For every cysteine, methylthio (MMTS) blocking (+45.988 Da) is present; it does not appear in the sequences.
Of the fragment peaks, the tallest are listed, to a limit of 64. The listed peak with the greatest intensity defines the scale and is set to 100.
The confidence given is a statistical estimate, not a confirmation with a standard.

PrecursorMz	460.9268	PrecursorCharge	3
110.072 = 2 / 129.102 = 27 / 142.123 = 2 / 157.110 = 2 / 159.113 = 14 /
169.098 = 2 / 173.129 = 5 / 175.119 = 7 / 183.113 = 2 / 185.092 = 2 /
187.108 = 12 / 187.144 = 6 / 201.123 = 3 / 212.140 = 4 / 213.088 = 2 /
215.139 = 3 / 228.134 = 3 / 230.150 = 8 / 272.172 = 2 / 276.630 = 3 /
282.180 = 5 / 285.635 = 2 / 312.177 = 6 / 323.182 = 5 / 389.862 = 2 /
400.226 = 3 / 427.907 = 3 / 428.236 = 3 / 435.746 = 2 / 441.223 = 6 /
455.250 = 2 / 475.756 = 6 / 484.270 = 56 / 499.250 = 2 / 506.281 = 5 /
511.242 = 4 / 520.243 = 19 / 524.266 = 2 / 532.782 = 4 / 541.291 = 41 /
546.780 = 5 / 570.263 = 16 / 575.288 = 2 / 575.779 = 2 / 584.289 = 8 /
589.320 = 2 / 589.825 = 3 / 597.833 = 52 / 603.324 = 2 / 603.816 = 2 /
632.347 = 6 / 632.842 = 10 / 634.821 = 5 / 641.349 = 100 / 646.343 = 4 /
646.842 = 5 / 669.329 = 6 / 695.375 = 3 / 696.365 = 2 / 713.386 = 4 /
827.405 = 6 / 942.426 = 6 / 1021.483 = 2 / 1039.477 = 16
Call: VSLNPAHRPHPR (prob. 99%)
Mods: none
Elemental formula: C60H97N23O15
Calculated monoisotopic mass: 1379.7534 Da
Precursor error: +3.7 ppm
Residues whose order the peaks leave open: H7-R8, P9-H10
Peak labels: 110.072 is imm. H, 157.110 is y1-H2O+, 159.113 is a2+, 169.098 is b2-H2O+, 173.129 is int SL-CO, 175.119 is y1+, 183.113 is int SL-H2O, 187.108 is b2+, 201.123 is int SL, 228.134 is int LN, 272.172 is y2+, 282.180 is b3-H2O+, 323.182 is y5-NH3++, 400.226 is y6++, 435.746 is y7++, 455.250 is prec-NH3+++, 475.756 is y8-NH3++, 484.270 is y8++, 506.281 is y4+, 532.782 is y9-NH3++, 541.291 is y9++, 589.320 is y10-NH3++, 589.825 is y10-NH3++ iso1, 597.833 is y10++, 632.347 is y11-H2O++, 632.842 is y11-NH3++, 641.349 is y11++, 696.365 is int PAHRPH

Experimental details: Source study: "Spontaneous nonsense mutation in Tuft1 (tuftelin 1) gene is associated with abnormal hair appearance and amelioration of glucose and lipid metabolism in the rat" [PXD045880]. Species: Rattus norvegicus. Recorded for this sample: strain: BXH6 recombinant inbred; material: liver; genotype: Tuft1 nonsense mutant. Cleavage enzyme: trypsin. Spectra were acquired by HCD fragmentation; the instrument was Orbitrap Exploris 480.